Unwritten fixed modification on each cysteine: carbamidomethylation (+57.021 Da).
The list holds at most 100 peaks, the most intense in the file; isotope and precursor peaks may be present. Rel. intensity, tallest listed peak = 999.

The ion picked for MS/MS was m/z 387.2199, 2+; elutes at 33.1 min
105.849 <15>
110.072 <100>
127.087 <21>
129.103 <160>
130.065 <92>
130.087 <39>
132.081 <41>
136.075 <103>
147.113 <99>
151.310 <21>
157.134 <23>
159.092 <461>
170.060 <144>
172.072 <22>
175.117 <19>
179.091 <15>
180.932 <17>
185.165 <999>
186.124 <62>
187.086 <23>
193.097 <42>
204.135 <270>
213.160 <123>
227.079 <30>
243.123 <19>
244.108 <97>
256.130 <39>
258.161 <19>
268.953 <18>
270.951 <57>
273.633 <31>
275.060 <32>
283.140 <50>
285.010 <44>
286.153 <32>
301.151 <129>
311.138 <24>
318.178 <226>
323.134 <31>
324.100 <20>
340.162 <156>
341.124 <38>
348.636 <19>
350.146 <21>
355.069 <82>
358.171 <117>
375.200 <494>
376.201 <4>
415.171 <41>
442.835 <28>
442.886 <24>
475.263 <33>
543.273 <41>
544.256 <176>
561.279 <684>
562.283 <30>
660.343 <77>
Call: LVWGNGK, 0.99
Modifications: none
Calculated mass: 772.4232 Da
Precursor error: +2.7 ppm
Matched intensity: 74%
Residues the ladder does not order: none
Fragment assignments: a2 185.17, y5 561.28, y4 375.20, imm. W 159.09, y2 204.14, y3 318.18, y5-NH3 544.26, y1-H2O 129.10, y3-NH3 301.15, b2 213.16, y4-NH3 358.17, y1 147.11, int WG 244.11, y6 660.34, y2-H2O 186.12, int WGNG 415.17, y1-NH3 130.09, int VW 286.15, y5 M+1 562.28, int GN 172.07, int VW-CO 258.16, y4 M+1 376.20

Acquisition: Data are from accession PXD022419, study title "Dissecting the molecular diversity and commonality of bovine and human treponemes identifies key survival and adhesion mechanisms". Recorded for this sample: material: cell pellet. The proteins underwent trypsin digestion. The spectra were recorded on Q Exactive.